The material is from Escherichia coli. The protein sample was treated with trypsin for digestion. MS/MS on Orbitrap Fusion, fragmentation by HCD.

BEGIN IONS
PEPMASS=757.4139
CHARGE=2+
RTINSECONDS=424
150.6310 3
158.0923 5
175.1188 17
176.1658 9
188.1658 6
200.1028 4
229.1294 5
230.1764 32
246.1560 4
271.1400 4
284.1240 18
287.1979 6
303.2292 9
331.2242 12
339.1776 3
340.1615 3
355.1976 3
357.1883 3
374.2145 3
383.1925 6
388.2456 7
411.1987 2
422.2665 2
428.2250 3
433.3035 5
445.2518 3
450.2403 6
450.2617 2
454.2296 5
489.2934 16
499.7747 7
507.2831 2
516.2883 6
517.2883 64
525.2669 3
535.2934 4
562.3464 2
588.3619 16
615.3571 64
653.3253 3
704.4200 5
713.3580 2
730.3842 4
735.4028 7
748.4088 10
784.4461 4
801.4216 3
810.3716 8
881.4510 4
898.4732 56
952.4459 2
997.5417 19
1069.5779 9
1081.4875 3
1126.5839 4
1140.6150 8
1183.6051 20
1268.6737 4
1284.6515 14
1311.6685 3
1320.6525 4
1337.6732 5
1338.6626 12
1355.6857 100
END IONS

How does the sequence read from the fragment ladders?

The precursor at m/z 757.4139, charge 2+, has a neutral mass of 1512.813 Da.

y ions in order from the C-terminus, measured from water plus a proton (19.018):
y1 175.1188: +156.1010 = R
y2 246.1560: +71.0372 = A
y3 374.2145: +128.0585 = Q
y4 445.2518: +71.0373 = A
y5 516.2883: +71.0365 = A
y6 615.3571: +99.0688 = V
y7 730.3842: +115.0271 = D
y8 801.4216: +71.0374 = A
y9 898.4732: +97.0516 = P
y10 997.5417: +99.0685 = V
y11 1126.5839: +129.0422 = E
y12 1183.6051: +57.0212 = G
Gap between the last y ion and the whole peptide (MH+): 330.22 = T with the terminal +229.16

For the b series, read from the N-terminus and start from a proton (1.007):
b? 784.4461: +783.4388 = an unresolved gap
b? 1069.5779: +285.1318 = a gap that may be E + R, or V + W (this step gives no order)
b? 1140.6150: +71.0371 = A
b? 1268.6737: +128.0587 = Q
Remaining mass between the last b ion and MH+ - H2O: 227.14 = a gap that may be A + R, or L/I + N, or Q + V (this step gives no order)

The matched peptide reads (tmt)-TGEVPADVAAQAR and has a calculated mass of 1512.810 Da.

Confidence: confident
Fragment ions: y1-NH3 = 158.0923; y1 = 175.1188; int. AQ = 200.1028; y2-NH3 = 229.1294; y2 = 246.1560; int. AAQ = 271.1400; int. PAD = 284.1240; y3-NH3 = 357.1883; y3 = 374.2145; int. GEVP = 383.1925; y4-NH3 = 428.2250; y4 = 445.2518; int. PADVA = 454.2296; y5 = 516.2883; int. PADVAA = 525.2669; y6 = 615.3571; y7-NH3 = 713.3580; y7 = 730.3842; prec-H2O^2 = 748.4088; b6 = 784.4461; y8 = 801.4216; b7-H2O = 881.4510; y9 = 898.4732; y10 = 997.5417; b9 = 1069.5779; y11 = 1126.5839; b10 = 1140.6150; y12 = 1183.6051; b11 = 1268.6737